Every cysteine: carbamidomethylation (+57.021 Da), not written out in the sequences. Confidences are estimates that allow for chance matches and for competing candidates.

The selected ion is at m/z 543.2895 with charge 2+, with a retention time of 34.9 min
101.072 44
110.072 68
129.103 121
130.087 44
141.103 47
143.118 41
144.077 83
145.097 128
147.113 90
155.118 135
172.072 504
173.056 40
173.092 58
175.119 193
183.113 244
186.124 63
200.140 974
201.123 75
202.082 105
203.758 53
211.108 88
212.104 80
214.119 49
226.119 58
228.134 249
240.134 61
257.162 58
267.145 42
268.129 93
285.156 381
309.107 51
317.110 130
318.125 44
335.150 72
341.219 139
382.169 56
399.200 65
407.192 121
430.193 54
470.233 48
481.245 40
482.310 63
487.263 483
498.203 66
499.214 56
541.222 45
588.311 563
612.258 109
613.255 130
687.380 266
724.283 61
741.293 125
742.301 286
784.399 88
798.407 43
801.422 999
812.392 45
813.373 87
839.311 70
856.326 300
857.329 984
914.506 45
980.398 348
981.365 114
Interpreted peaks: 101.072: Q immonium, 144.077: a2, 172.072: b2, 175.119: y1, 257.162: a3, 267.145: b3-H2O, 268.129: b3-NH3, 285.156: b3, 382.169: b4-NH3, 399.200: b4, 470.233: y4-NH3, 481.245: b5-NH3, 487.263: y4, 588.311: y5, 687.380: y6, 784.399: y7-NH3, 801.422: y7, 914.506: y8
Putative peptide: NGINVTPSQR (confidence 0.99)
Mods: none | Calculated monoisotopic mass: 1084.5625 Da | Intensity explained: 39% | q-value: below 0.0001 | From protein: Titin (TTN, Q8WZ42) | Protein positions: 8831-8840 | Precursor neutral mass: 1084.564 Da

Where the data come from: The sample derives from Homo sapiens. Sample conditions: run type: pooled QC; method: Q Exactive HF-X, label-free data-dependent acquisition, unfractionated. Protease for the digest: trypsin. Tandem mass spectra were obtained by HCD.